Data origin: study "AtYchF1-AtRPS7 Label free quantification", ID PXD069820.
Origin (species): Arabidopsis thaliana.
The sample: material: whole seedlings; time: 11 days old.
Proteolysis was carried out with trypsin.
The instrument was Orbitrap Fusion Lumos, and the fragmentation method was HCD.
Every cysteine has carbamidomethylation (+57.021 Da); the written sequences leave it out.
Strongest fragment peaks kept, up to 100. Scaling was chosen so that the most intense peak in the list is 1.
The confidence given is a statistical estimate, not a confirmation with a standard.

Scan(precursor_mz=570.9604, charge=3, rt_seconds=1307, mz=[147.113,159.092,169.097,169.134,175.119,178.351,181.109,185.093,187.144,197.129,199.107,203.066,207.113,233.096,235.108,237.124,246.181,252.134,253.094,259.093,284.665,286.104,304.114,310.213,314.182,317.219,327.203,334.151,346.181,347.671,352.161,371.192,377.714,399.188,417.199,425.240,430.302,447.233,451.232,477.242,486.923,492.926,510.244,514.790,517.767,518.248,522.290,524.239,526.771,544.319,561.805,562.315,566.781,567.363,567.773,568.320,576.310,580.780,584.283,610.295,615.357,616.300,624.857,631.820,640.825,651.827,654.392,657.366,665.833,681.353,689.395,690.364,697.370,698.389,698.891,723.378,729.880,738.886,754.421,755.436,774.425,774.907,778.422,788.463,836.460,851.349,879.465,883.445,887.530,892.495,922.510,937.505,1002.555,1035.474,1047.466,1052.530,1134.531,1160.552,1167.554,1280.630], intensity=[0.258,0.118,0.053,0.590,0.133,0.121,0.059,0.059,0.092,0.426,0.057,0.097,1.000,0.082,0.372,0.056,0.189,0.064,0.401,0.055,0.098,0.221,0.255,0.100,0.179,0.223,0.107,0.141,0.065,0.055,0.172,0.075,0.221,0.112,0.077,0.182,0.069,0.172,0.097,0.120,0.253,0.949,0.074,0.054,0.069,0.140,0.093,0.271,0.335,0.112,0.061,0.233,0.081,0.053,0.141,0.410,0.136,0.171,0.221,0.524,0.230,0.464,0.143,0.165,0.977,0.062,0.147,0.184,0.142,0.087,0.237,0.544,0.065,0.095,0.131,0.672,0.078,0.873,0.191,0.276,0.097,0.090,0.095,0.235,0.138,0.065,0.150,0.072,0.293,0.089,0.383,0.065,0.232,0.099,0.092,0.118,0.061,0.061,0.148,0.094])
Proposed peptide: YAPVLDCHTSHIAVK (confidence 99%)
PTMs: only the fixed ones; Chemical formula: C76H119N21O22S; Calculated mass: 1709.8559 Da; Error: +2.0 ppm; Explained intensity: 39%; Backbone bonds with an ion: 13 of 14; Precursor neutral mass: 1709.859 Da; Specificity: one end was not made by the enzyme
Explained peaks:
147.113	y1
207.113	a2
235.108	b2
246.181	y2
310.213	internal PVL
317.219	y3
425.240	internal PVLD
430.302	y4
492.926	y13^3
517.767	y9-H2O^2
526.771	y9^2
544.319	b5
567.363	y5
584.283	y10^2
631.820	y11-H2O^2
640.825	y11^2
654.392	y6
681.353	y12-H2O^2
690.364	y12^2
729.880	y13-H2O^2
738.886	y13^2
755.436	y7
892.495	y8
1052.530	y9
1167.554	y10
1280.630	y11